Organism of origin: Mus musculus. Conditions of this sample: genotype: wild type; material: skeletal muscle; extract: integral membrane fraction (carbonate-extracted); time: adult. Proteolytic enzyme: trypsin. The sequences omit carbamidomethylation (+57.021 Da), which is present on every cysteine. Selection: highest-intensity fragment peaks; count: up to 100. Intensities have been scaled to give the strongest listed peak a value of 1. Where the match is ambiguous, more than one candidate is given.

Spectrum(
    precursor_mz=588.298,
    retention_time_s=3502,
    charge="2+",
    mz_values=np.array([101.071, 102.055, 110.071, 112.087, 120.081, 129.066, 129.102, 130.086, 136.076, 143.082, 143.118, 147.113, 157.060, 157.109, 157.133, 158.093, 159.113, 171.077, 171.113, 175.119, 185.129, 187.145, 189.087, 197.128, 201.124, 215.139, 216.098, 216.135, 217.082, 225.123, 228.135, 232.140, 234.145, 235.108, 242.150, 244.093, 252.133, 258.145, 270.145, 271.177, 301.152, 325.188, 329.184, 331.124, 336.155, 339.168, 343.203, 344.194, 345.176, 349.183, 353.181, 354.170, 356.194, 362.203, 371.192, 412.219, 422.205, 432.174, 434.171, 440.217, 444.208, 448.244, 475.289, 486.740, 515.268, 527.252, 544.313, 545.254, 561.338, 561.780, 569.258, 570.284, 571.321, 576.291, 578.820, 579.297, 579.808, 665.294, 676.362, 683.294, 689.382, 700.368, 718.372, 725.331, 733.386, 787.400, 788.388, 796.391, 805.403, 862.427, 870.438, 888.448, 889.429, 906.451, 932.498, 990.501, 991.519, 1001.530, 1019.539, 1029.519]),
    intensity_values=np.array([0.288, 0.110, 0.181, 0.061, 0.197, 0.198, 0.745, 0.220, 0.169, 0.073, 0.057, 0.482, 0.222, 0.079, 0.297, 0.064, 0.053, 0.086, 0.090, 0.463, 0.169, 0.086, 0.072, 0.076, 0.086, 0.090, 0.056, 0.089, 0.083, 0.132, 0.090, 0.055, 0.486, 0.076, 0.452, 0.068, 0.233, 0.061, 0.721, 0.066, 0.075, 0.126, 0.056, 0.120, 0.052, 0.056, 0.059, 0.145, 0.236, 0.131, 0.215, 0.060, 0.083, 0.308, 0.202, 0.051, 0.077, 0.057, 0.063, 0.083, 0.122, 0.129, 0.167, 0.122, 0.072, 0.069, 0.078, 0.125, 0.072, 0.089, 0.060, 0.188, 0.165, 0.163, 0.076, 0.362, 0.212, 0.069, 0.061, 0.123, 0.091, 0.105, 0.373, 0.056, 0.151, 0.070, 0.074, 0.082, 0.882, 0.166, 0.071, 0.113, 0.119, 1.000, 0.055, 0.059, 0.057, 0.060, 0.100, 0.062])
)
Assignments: 147.113 (y1); 234.145 (y2); 362.203 (y3); 475.289 (y4); 718.372 (y6); 805.403 (y7); 906.451 (y8); 1019.539 (y9); 157.060 (b1); 270.145 (b2); 371.192 (b3); 129.102 (y1-H2O); 130.086 (y1-NH3); 216.135 (y2-H2O); 344.194 (y3-H2O); 345.176 (y3-NH3); 571.321 (y5-H2O); 700.368 (y6-H2O); 787.400 (y7-H2O); 888.448 (y8-H2O); 889.429 (y8-NH3); 1001.530 (y9-H2O); 252.133 (b2-H2O); 353.181 (b3-H2O); 440.217 (b4-H2O); 569.258 (b5-H2O); 683.294 (b6-H2O); 129.066 (a1); 242.150 (a2); 579.297 (prec-H2O(2+)); 171.077 (int TS-H2O); 187.145 (int LT-CO); 189.087 (int TS); 197.128 (int LT-H2O); 215.139 (int LT); 216.098 (int QS); 217.082 (int SE); 228.135 (int NL); 244.093 (int EN); 329.184 (int LQS); 331.124 (int SEN); 356.194 (int NLQ); 432.174 (int TSEN); 444.208 (int SENL); 101.071 (immonium Q); 102.055 (immonium E)
Potential peptides:
1. [Formyl]-QLTSENLQSK, 0.90
Elemental formula: C48H82N14O20 | Calculated monoisotopic mass: 1174.5830 Da | Explained intensity: 65% | Bonds covered: 8 of 9 | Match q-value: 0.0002 | Protein match: Electron transfer flavoprotein-ubiquinone oxidoreductase, mitochondrial (Etfdh, Q921G7) | Position in protein: 416-425 | Measured neutral mass: 1174.581 Da